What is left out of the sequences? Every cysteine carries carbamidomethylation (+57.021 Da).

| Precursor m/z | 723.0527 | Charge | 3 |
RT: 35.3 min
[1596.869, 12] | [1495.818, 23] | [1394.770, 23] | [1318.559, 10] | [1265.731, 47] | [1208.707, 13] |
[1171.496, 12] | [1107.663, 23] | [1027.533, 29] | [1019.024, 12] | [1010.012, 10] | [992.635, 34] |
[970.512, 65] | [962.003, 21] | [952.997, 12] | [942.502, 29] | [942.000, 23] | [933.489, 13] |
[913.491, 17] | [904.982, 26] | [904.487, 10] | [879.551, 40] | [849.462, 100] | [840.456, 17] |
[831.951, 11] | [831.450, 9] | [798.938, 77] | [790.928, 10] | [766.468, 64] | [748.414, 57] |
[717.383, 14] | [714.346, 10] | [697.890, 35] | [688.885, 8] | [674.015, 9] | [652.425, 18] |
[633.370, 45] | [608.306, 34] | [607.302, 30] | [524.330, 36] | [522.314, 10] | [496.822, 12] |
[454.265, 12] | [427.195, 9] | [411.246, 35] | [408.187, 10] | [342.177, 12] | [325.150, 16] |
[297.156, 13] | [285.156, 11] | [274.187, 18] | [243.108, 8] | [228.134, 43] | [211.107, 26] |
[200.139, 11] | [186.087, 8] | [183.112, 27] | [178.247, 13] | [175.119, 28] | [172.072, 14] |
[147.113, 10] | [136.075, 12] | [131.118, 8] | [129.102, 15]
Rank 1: LNGGQTTTEGTDLINKLHVR
Confidence in the match: 99%
Modifications: none | Theoretical neutral mass: 2166.1393 Da | Precursor error: -1.4 ppm | Bonds covered: 19 of 19 | Neutral mass: 2166.136 Da
What each peak is: {"849.462": "y15++", "798.938": "y14++", "970.512": "y18++", "766.468": "y6+", "748.414": "y13++", "1265.731": "y11+", "633.370": "y11++", "228.134": "b2+", "879.551": "y7+", "524.330": "y4+", "411.246": "y3+", "697.890": "y12++", "992.635": "y8+", "1027.533": "y19++", "942.502": "y17++ iso1", "175.119": "y1+", "211.107": "b2-NH3+", "904.982": "y16-NH3++", "1495.818": "y13+", "1394.770": "y12+", "942.000": "y17++", "1107.663": "y9+", "962.003": "y18-NH3++", "274.187": "y2+", "652.425": "y5+", "913.491": "y16++", "840.456": "y15-H2O++", "325.150": "b4-NH3+", "172.072": "internal NG", "717.383": "parent-NH3+++", "933.489": "y17-NH3++", "1208.707": "y10+", "1019.024": "y19-NH3++", "342.177": "b4+", "1596.869": "y14+", "496.822": "y8++", "200.139": "a2+", "285.156": "b3+", "904.487": "y16-H2O++", "243.108": "internal GGQ", "186.087": "internal GQ", "688.885": "y12-H2O++"}

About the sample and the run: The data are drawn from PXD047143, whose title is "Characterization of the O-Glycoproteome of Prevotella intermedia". organism=Prevotella intermedia ATCC 25611 = DSM 20706. Recorded for this sample: strain: ATCC 25611. Protease for the digest: trypsin. MS used: Orbitrap Fusion Lumos.